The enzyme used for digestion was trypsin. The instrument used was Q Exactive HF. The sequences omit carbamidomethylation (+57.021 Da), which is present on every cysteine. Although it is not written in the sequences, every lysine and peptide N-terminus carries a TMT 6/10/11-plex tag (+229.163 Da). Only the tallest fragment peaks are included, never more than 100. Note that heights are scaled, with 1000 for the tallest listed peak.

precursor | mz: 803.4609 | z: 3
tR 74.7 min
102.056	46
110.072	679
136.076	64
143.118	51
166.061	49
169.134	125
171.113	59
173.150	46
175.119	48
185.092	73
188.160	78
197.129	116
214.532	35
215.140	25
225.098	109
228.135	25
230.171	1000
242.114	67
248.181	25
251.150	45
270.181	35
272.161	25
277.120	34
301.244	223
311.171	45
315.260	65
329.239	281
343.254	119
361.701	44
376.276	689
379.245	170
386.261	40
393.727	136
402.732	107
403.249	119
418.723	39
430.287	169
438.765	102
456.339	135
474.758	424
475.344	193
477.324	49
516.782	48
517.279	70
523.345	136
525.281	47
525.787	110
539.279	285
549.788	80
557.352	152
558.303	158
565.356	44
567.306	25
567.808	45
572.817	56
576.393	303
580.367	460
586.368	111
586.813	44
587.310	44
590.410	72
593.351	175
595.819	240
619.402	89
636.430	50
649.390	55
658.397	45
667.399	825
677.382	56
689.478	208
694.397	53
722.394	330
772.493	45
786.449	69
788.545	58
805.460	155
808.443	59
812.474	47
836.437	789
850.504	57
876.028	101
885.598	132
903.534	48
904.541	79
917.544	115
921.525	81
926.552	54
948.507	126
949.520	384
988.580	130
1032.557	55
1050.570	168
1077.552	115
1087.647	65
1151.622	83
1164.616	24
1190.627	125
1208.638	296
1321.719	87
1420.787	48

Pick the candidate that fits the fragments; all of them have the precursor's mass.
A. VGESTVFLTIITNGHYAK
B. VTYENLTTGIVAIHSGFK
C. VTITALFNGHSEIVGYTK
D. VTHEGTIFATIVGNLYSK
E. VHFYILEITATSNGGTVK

B, VTYENLTTGIVAIHSGFK.

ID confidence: secure, 99%
Assignments:
m/z 230.171: cleaved tag
m/z 667.399: y4
m/z 836.437: b5
m/z 376.276: y1
m/z 110.072: immonium H
m/z 580.367: y3
m/z 949.520: b6
m/z 722.394: b4
m/z 1208.638: b9
m/z 329.239: b1
m/z 301.244: a1
m/z 593.351: b3
m/z 430.287: b2
m/z 1050.570: b7
m/z 393.727: y5-H2O(2+)
m/z 523.345: y2
m/z 988.580: y7
m/z 1190.627: b9-H2O
m/z 197.129: internal LT-H2O
m/z 917.544: y6
m/z 225.098: internal HS
m/z 402.732: y5(2+)
m/z 1321.719: b10
m/z 1151.622: b8
m/z 921.525: a6
m/z 786.449: y5-H2O
m/z 1087.647: y8
m/z 136.076: immonium Y
m/z 171.113: internal GI
m/z 808.443: a5
m/z 649.390: y4-H2O
m/z 1032.557: b7-H2O
m/z 694.397: a4
m/z 143.118: internal GI-CO
m/z 1420.787: b11
m/z 102.056: immonium E
m/z 251.150: internal IH
m/z 565.356: a3
m/z 270.181: internal GIV
m/z 272.161: internal TGI
m/z 228.135: internal NL
m/z 215.140: internal LT
Apparently also in the isolation window: VLDTPGPVLNLRPTDITK, charge 3, m/z 803.15; its peaks: y2 477.324, b3 557.352, y3 590.410, b4 658.397, b6 812.474, y6 903.534